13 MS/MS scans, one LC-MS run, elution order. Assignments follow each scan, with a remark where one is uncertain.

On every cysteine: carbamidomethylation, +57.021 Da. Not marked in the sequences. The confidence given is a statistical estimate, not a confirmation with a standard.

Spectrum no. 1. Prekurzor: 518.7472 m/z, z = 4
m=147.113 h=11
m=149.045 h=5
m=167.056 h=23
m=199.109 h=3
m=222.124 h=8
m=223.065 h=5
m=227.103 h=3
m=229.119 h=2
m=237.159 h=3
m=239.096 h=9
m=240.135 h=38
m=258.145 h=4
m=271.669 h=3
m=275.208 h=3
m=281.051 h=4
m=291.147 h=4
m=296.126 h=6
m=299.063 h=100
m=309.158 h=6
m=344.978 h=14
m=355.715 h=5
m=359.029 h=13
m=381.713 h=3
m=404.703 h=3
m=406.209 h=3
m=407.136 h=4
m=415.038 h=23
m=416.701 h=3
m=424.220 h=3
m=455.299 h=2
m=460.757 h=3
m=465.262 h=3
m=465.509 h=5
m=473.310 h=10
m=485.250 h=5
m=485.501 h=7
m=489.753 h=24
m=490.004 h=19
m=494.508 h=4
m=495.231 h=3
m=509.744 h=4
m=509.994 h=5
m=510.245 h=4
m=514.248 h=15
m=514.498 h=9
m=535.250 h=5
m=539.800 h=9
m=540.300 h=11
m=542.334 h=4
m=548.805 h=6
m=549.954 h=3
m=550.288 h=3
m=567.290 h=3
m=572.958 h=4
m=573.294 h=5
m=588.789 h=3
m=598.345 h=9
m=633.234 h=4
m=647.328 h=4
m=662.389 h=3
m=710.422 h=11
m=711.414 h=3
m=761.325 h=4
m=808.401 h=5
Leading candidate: KEPSTS(+79.97)VKPVSDPS(+79.97)PTKK (25%) / KEPSTSVKPVS(+79.97)DPS(+79.97)PTKK (25%) / KEPS(+79.97)TSVKPVSDPS(+79.97)PTKK (25%) / KEPST(+79.97)SVKPVSDPS(+79.97)PTKK (15%)
The doubt is over which residue is modified.
Protein's organism: Caenorhabditis elegans
Peaks accounted for (first sequence):
240.135 → b2-H2O
514.248 → precursor-H2O⁴⁺
147.113 → y1
473.310 → y4
514.498 → precursor-NH3⁴⁺
542.334 → y5-H3PO4
258.145 → b2
275.208 → y2
271.669 → y5-H3PO4²⁺
567.290 → b10²⁺
237.159 → y4²⁺
424.220 → b4-H2O
455.299 → y4-H2O

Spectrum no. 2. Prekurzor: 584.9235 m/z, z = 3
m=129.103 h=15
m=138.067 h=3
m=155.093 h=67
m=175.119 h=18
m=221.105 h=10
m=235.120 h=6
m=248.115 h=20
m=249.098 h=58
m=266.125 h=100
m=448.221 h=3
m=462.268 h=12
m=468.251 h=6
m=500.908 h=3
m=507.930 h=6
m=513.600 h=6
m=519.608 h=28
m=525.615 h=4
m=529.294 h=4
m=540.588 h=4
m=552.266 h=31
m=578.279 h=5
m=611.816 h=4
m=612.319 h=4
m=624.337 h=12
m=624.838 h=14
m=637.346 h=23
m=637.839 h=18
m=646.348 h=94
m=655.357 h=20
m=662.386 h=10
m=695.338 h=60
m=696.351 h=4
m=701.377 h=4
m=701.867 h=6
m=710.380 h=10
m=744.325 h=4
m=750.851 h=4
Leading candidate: HQPHS(+79.97)RTS(+79.97)TVSTVR (45%) / HQPHSRT(+79.97)S(+79.97)TVSTVR (20%) / HQPHS(+79.97)RT(+79.97)STVSTVR (20%)
The doubt is over which residue is modified.
Protein's organism: Caenorhabditis elegans
Peaks accounted for (first sequence):
266.125 → b2
695.338 → y12-H3PO4²⁺
249.098 → b2-NH3
552.266 → precursor-H3PO4³⁺
248.115 → b2-H2O
175.119 → y1
462.268 → y4
662.386 → y6
235.120 → int. PH
578.279 → y10-H3PO4²⁺
744.325 → y12²⁺

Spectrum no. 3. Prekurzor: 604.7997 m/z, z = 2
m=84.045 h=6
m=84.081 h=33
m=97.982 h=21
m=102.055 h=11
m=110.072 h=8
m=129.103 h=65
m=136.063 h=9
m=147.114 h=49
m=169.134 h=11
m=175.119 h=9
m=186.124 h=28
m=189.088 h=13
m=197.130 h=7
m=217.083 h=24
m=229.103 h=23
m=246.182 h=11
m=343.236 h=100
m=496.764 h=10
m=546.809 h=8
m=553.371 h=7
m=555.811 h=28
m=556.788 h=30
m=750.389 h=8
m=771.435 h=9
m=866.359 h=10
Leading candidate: SEGKSS(+79.97)PIPVK (65%) / SEGKS(+79.97)SPIPVK (30%)
The doubt is over which residue is modified.
Protein's organism: Caenorhabditis elegans
Peaks accounted for (first sequence):
343.236 → y3
129.103 → y1-H2O
147.114 → y1
84.081 → immonium K-NH3
555.811 → precursor-H3PO4²⁺
186.124 → int. GK
217.083 → b2
189.088 → a2
169.134 → int. PV-CO
102.055 → immonium E
246.182 → y2
866.359 → b8
496.764 → y9²⁺
553.371 → y5
197.130 → int. PV
84.045 → immonium E-H2O

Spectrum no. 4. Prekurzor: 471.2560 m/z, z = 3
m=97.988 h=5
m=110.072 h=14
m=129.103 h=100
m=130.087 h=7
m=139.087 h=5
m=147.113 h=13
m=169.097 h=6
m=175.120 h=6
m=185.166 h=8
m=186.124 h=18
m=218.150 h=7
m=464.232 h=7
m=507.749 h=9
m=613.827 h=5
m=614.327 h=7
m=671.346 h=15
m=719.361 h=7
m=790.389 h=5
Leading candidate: GKVISHASADDIAK (99%)
Mods: none
Calculated mass: 1410.7467 Da
Explained intensity: 82%
Backbone bonds with an ion: 6 of 13
Protein's organism: Caenorhabditis elegans
Peaks accounted for:
129.103 → y1-H2O
186.124 → b2
110.072 → immonium H
147.113 → y1
507.749 → y10²⁺
218.150 → y2
130.087 → y1-NH3
614.327 → y12²⁺+i
719.361 → y7
464.232 → y9²⁺
169.097 → b2-NH3
613.827 → y12²⁺

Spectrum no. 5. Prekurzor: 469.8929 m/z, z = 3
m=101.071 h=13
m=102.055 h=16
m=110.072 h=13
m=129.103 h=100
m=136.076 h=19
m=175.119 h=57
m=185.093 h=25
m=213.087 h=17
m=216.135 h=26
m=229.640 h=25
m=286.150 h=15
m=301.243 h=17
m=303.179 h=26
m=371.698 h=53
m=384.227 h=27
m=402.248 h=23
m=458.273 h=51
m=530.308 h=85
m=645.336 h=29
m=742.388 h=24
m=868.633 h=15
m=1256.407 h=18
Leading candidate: SKS(+79.97)VPSPDQVQR (60%) / SKSVPS(+79.97)PDQVQR (30%)
The doubt is over which residue is modified.
Protein's organism: Caenorhabditis elegans
Peaks accounted for (first sequence):
530.308 → y4
175.119 → y1
371.698 → y6²⁺
645.336 → y5
384.227 → b4-H3PO4
216.135 → b2
303.179 → y2
185.093 → int. PS
742.388 → y6
402.248 → y3
213.087 → int. PD
286.150 → y2-NH3
101.071 → immonium Q

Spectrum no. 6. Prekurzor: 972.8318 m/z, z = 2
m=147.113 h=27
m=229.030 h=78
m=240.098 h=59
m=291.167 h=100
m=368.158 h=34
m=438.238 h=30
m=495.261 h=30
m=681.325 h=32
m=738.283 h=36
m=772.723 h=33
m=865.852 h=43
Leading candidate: QQQES(+79.97)GDES(+79.97)DGEGFGSK (90%)
Mods: phosphorylation on S5 and phosphorylation on S9
Calculated mass: 1943.6459 Da
Explained intensity: 62%
Backbone bonds with an ion: 5 of 16
Protein's organism: Caenorhabditis elegans
Peaks accounted for:
291.167 → y3
240.098 → b2-NH3
368.158 → b3-NH3
681.325 → y7
438.238 → y4
495.261 → y5
147.113 → y1

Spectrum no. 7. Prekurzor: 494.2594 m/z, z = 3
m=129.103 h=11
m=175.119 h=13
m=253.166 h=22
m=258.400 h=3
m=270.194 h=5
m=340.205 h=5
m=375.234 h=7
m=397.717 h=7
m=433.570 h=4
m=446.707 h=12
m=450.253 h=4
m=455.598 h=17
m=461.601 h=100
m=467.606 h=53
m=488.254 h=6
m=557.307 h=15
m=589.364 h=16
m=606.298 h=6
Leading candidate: LRPSRS(+79.97)DTILSR (50%) / LRPS(+79.97)RSDTILSR (40%)
The doubt is over which residue is modified.
Protein's organism: Caenorhabditis elegans
Peaks accounted for (first sequence):
461.601 → precursor-H3PO4³⁺
253.166 → b2-NH3
589.364 → y5
557.307 → y10-H3PO4²⁺
175.119 → y1
446.707 → b7²⁺
397.717 → b7-H3PO4²⁺
375.234 → y3
488.254 → precursor-H2O³⁺
606.298 → y10²⁺
340.205 → b6-H3PO4²⁺
270.194 → b2

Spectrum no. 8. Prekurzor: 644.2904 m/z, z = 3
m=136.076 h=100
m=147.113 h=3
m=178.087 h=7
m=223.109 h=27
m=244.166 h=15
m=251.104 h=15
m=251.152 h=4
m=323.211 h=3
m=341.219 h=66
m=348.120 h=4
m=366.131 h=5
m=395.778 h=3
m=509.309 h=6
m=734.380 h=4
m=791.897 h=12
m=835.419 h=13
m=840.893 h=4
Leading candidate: YSDYDGTSRLPS(+79.97)PAPPK (70%) / YSDYDGTS(+79.97)RLPSPAPPK (15%)
The doubt is over which residue is modified.
Protein's organism: Caenorhabditis elegans
Peaks accounted for (first sequence):
136.076 → immonium Y
341.219 → y3
223.109 → a2
244.166 → y2
251.104 → b2
835.419 → y16-H3PO4²⁺
791.897 → y15-H3PO4²⁺
509.309 → y5
366.131 → b3
348.120 → b3-H2O
734.380 → y14-H3PO4²⁺
840.893 → y15²⁺
323.211 → y3-H2O
147.113 → y1

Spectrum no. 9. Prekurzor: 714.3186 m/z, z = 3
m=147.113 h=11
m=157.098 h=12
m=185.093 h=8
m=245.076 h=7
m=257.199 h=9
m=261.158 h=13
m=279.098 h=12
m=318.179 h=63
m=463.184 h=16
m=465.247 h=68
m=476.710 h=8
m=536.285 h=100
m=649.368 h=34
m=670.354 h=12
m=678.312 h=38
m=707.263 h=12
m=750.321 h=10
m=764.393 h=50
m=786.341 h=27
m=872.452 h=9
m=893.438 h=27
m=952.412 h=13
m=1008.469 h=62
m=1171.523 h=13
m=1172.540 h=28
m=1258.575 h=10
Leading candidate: KKSS(+79.97)TSSPSYDEDIAFGNK (30%) / KKS(+79.97)STSSPSYDEDIAFGNK (30%) / KKSSTSS(+79.97)PSYDEDIAFGNK (20%) / KKSST(+79.97)SSPSYDEDIAFGNK (15%)
The doubt is over which residue is modified.
Protein's organism: Caenorhabditis elegans
Peaks accounted for (first sequence):
536.285 → y5
465.247 → y4
318.179 → y3
1008.469 → y9
764.393 → y7
678.312 → y12²⁺
649.368 → y6
893.438 → y8
786.341 → b7
463.184 → int. PSYD
261.158 → y2
952.412 → b9-H2O
1171.523 → y10
157.098 → int. SP-CO
279.098 → int. YD
147.113 → y1
1258.575 → y11
257.199 → b2
872.452 → b9-H3PO4
185.093 → int. SP
476.710 → b9-H2O²⁺
245.076 → int. DE

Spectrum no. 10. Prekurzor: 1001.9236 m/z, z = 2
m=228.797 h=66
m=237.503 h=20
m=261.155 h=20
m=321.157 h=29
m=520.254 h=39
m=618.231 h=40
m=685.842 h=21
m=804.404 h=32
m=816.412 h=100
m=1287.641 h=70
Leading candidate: AQS(+79.97)PAT(+79.97)PSSSLPTDIENK (60%)
Peaks accounted for:
816.412 → y7
1287.641 → y12
618.231 → b6-H3PO4
685.842 → y13-H3PO4²⁺
261.155 → y2

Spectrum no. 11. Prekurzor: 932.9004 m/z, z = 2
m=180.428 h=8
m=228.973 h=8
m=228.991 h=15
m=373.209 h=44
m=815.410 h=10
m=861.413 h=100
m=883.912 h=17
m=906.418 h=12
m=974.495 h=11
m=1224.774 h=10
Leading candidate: T(+79.97)PCSDIHIPYNNPEK (45%) / TPCS(+79.97)DIHIPYNNPEK (15%)
The doubt is over which residue is modified.
Peaks accounted for (first sequence):
861.413 → y7
373.209 → y3
883.912 → precursor-H3PO4²⁺
906.418 → b8-H3PO4
974.495 → y8

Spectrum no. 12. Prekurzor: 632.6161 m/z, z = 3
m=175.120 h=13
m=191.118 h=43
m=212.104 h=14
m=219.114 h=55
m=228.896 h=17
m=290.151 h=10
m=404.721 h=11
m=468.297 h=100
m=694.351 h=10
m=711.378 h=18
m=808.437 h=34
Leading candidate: FAAFAS(+79.97)PDNSPNEPPVR (50%) / FAAFASPDNS(+79.97)PNEPPVR (40%)
The doubt is over which residue is modified.
Protein's organism: Caenorhabditis elegans
Peaks accounted for (first sequence):
468.297 → y4
219.114 → b2
191.118 → a2
808.437 → y7
711.378 → y6
212.104 → int. PN
175.120 → y1
404.721 → y7²⁺
290.151 → b3
694.351 → y6-NH3

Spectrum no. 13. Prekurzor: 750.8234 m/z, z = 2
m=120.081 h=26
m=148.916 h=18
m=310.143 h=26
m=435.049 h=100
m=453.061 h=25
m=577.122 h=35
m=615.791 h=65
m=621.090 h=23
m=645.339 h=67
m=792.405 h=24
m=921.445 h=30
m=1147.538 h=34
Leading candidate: TAT(+79.97)PEEFPEFPR (85%)
Mods: phosphorylation on T3
Calculated mass: 1499.6334 Da
Explained intensity: 52%
Backbone bonds with an ion: 4 of 11
Protein's organism: Caenorhabditis elegans
Peaks accounted for:
645.339 → y5
615.791 → y10-H3PO4²⁺
1147.538 → y9
921.445 → y7
120.081 → immonium F
792.405 → y6

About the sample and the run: Species: Caenorhabditis elegans. The study asks how C. elegans encodes a learned salt concentration, and seeks neuronal targets of the kinase PKC-1. Neuron-specific proteins were biotinylated by pan-neuronal TurboID and enriched with streptavidin. Total and phosphopeptide profiles were then compared between pkc-1 loss-of-function mutants and worms expressing gain-of-function pkc-1 pan-neuronally, in triplicate. Young adult worms sonicated in PTS buffer; biotinylated proteins enriched on streptavidin agarose; reduced, alkylated, trypsin digested, detergent removed, C18 desalted. Experimental condition: material: whole animals, neuronal proteins labelled by TurboID; genotype: pan-neuronal pkc-1(A160E) gain of function; pan-neuronal TurboID; time: young adult; extract: streptavidin-enriched proteins, phosphopeptides. The proteins were cleaved with trypsin. Mass spectrometer: Q Exactive HF. Fragmentation method: HCD.